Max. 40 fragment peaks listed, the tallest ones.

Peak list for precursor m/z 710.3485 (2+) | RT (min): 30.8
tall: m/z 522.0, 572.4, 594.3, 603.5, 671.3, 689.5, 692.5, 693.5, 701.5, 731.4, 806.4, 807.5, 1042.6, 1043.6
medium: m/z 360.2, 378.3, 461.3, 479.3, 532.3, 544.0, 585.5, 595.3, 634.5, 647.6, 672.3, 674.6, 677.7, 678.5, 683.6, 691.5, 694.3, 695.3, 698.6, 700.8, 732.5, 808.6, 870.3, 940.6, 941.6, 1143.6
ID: EFTPDVQAAWQK
Certainty: 99%
Modifications: none; Formula: C65H94N16O20; Precursor mass error: -0.4 ppm; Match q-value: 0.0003; Organism: Equus caballus; Measured neutral mass: 1418.682 Da
Matched peaks: 461.3 is y3, 532.3 is y4, 603.5 is y5, 731.4 is y6, 1042.6 is y9, 522.0 is y9++, 1143.6 is y10, 378.3 is b3, 689.5 is b6, 585.5 is y5-H2O, 360.2 is b3-H2O, 671.3 is b6-H2O, 941.6 is b9-H2O, 572.4 is y10++ or b5-H2O, 701.5 is precursor-H2O++, 672.3 is b6-H2O M+1, 732.5 is y6 M+1, 1043.6 is y9 M+1

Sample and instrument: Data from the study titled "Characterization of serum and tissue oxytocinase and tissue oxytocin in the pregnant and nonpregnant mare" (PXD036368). The biological material was derived from Equus caballus. Tissue homogenized in RIPA buffer, SDS-PAGE, gel bands excised, in-gel trypsin digestion; nanoLC on PepMap C18 with a 60 min gradient, Orbitrap Fusion positive mode, DDA with CID ion-trap MS/MS. The enzyme used for digestion was trypsin. Acquisition was done on Orbitrap Fusion. MS2 resolution: low (0.5 m/z tolerance).